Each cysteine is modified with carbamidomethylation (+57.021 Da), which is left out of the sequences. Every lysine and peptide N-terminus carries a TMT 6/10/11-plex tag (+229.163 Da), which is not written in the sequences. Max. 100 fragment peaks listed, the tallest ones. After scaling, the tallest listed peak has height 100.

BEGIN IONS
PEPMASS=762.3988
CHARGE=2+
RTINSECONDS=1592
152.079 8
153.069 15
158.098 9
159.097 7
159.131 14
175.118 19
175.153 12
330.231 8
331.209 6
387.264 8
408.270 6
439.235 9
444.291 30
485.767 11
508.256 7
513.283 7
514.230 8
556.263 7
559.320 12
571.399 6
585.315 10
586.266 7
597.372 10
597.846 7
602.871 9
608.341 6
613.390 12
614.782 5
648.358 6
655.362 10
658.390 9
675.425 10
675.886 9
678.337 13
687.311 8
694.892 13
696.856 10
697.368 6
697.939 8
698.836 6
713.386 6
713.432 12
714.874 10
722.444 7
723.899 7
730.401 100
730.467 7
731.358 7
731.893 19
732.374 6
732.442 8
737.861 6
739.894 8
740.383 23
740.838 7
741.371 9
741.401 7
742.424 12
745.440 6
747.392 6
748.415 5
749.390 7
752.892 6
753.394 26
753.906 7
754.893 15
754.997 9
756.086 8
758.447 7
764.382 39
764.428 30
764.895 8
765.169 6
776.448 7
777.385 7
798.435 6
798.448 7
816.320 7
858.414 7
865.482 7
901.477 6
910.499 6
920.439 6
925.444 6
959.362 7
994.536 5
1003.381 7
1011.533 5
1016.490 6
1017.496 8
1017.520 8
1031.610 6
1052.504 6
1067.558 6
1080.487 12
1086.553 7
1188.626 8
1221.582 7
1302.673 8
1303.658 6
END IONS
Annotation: 730.401 is p-CH4SO^2 | 444.291 is y4 | 753.394 is p-H2O^2 | 175.118 is y1 | 1080.487 is b8 | 559.320 is y5 | 387.264 is y3 | 777.385 is b5 | 331.209 is b1 | 901.477 is b7-CH4SO | 1016.490 is y10-CH4SO | 1052.504 is a8 | 747.392 is y7
Candidate: TIAM(ox)DSTDGLVR
Estimated confidence: 0.90
Alternatives: n/a
Modifications: oxidation on M4
Molecular formula: C60[13C]4H111N16[15N]O23S
Bonds covered: 6 of 11
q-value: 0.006

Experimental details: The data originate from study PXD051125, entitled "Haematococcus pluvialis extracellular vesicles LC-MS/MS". Proteolysis was carried out with trypsin.